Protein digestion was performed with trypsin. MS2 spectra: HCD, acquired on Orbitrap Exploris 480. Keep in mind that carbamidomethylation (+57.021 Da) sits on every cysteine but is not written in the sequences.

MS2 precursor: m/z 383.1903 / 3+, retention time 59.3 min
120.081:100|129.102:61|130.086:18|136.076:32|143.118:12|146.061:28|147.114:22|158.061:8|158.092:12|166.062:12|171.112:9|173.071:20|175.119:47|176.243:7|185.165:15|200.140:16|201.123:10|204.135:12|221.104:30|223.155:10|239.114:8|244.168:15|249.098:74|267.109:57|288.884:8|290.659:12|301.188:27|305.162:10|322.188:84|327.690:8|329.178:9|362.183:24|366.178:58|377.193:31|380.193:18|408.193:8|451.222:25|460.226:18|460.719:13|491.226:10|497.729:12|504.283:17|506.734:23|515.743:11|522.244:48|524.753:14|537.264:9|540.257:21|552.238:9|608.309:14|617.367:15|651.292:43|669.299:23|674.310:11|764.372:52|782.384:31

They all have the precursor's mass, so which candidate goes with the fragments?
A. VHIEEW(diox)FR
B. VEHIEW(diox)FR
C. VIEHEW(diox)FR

Which one? B, VEHIEW(diox)FR. Matching b and y ions: 6 for A, 9 for B and 6 for C.

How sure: strong
What each peak is:
F immonium 120.08
y1-NH3 158.09
y1 175.12
a2 201.12
int(EH-CO) 239.11
int(EH-H2O) 249.10
int(EH) 267.11
y2-NH3 305.16
y2 322.19
int(EHI-H2O) 362.18
b3 366.18
int(EHI) 380.19
y6-H2O 2+ 451.22
y6 2+ 460.23
y7-H2O 2+ 515.74
y3-H2O 522.24
y7 2+ 524.75
y3 540.26
b5 608.31
y4-H2O 651.29
y4 669.30
y5-H2O 764.37
y5 782.38